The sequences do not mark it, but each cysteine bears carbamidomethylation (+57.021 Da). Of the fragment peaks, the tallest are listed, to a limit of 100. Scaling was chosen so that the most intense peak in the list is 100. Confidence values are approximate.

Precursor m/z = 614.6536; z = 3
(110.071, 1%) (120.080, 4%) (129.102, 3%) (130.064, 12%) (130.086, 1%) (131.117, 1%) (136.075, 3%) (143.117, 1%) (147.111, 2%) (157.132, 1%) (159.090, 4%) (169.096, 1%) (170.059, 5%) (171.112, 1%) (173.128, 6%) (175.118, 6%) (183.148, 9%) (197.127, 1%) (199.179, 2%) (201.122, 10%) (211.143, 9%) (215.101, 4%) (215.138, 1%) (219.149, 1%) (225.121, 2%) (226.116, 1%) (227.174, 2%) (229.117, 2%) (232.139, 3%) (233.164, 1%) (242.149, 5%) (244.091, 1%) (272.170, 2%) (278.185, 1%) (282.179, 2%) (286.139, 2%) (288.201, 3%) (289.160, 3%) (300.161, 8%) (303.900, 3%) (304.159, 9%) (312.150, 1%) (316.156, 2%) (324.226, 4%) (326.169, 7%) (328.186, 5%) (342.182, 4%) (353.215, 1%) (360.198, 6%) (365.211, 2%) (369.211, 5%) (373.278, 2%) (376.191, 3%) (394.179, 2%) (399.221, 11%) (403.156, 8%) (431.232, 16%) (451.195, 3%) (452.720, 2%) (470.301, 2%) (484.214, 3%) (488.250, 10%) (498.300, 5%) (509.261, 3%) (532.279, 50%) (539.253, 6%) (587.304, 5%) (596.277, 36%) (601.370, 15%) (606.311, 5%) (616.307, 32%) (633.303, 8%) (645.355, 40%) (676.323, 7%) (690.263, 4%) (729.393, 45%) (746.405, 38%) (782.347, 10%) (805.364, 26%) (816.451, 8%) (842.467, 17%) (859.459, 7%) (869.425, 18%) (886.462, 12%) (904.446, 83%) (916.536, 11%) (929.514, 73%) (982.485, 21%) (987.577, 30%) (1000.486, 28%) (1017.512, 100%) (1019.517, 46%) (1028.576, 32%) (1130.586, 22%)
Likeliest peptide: VDIAVDPLDGTTLTAQGR, probability 99%
PTMs: none | Molecular formula: C78H132N22O29 | Precursor mass error: -7.6 ppm | Explained intensity: 27% | Bond coverage: 11 of 17 | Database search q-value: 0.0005 | Protein: Fructose-bisphosphatase (PPAR00522_LOCUS13262, A0A7S0V5S2) | Protein positions: 55-72 | Measured neutral mass: 1840.939 Da | Residues whose order the peaks leave open: V1-D2, V5-L8, D9-T11
Fragment matches: 175.118 y1, 232.139 y2, 360.198 y3, 431.232 y4, 532.279 y5, 645.355 y6, 746.405 y7, 1019.517 y10, 215.101 b2, 328.186 b3, 399.221 b4, 729.393 y7-NH3, 886.462 y9-H2O, 606.311 y12-H2O++, 286.139 int. AVD, 326.169 int. DPL
Likely co-fragmented peptide: SLVSLIQQAGGR, 2+, precursor 614.85. Ions: 201.122 b2, 289.160 y3, 616.307 y6, 929.514 y9, 1028.576 y10

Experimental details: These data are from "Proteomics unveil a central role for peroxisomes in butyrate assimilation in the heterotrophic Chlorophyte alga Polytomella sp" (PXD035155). Species: Polytomella sp. SAG 198.80. Recorded for this sample: strain: SAG 198.80; material: cells; medium: HAP medium with acetate (1 gC/L); time: exponential growth phase. The peptides come from proteins digested with trypsin. Recorded on Q Exactive HF.